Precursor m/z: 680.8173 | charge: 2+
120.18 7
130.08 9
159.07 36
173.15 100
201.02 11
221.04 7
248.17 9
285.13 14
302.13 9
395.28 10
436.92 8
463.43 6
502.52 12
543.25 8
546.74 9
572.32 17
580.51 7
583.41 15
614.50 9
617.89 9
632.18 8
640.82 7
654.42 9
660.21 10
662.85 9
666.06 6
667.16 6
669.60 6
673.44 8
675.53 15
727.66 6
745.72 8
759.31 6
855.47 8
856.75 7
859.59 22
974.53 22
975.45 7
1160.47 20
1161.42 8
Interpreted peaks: 248.17 y2 +TK; 395.28 y3 +F; 583.41 y5 +GM; 859.59 y7 +FE; 974.53 y8 +D; 1160.47 y9 +W; 201.02 b2 +SI; 502.52 b4 +WD; 130.08 y1-NH3; 173.15 a2; 120.18 imm F; 159.07 imm W; 975.45 y8 isotope; 1161.42 y9 isotope
Proposed peptide: SIWDFEGMFTK
Certainty: firm
Alternatives: none
Molecular formula: C64H89N13O18S; Theoretical neutral mass: 1359.6169 Da; Precursor mass error: +2.3 ppm; Share of listed intensity explained: 56%

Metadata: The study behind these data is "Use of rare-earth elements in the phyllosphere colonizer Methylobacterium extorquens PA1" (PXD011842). The sample was taken from Methylorubrum extorquens PA1. The sample: strain: PA1; material: bacterial cells; setting: in planta (Arabidopsis thaliana phyllosphere). Protease for the digest: trypsin. Tandem mass spectra were obtained on Orbitrap Fusion by means of HCD fragmentation. Fragment tolerance: 0.5 m/z.